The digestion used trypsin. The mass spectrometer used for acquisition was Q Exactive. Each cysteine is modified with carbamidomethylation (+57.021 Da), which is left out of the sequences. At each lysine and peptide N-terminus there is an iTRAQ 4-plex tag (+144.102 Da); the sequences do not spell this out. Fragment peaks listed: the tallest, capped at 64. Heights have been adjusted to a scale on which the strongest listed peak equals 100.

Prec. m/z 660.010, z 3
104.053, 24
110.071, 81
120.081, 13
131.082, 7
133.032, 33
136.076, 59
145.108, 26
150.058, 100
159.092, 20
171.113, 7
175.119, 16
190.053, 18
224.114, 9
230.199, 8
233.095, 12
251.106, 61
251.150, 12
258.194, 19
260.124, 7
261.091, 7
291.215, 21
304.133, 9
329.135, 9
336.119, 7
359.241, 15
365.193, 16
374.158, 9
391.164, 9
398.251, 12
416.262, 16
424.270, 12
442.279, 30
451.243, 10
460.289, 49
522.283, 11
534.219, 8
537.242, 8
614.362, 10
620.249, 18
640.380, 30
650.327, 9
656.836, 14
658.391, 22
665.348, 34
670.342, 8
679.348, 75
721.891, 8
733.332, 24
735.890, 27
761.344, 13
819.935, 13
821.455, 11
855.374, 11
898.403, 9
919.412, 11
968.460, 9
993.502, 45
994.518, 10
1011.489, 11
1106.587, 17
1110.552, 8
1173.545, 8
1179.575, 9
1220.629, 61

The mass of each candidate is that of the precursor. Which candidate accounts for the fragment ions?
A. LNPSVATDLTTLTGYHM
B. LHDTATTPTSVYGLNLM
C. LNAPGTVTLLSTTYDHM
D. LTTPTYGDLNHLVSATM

Answer: D
Matched b and y ion counts: 2 for A, 2 for B, 2 for C and 12 for D.

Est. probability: 0.99
Peak labels: 150.058 y1; 110.071 imm(H); 679.348 b11(2+); 1220.629 b10; 251.106 y2; 136.076 imm(Y); 460.289 b3; 993.502 b8; 640.380 b5-H2O; 442.279 b3-H2O; 735.890 b12(2+); 145.108 intact tag; 104.053 imm(M); 658.391 b5; 258.194 b1; 1106.587 b9; 365.193 LNH internal; 359.241 b2; 819.935 b14-H2O(2+); 233.095 y2-H2O; 251.150 HL internal; 821.455 b6; 304.133 y3-H2O; 391.164 y4-H2O; 230.199 a1; 534.219 PTYGD internal; 670.342 b11-H2O(2+); 260.124 SAT internal; 336.119 YGD internal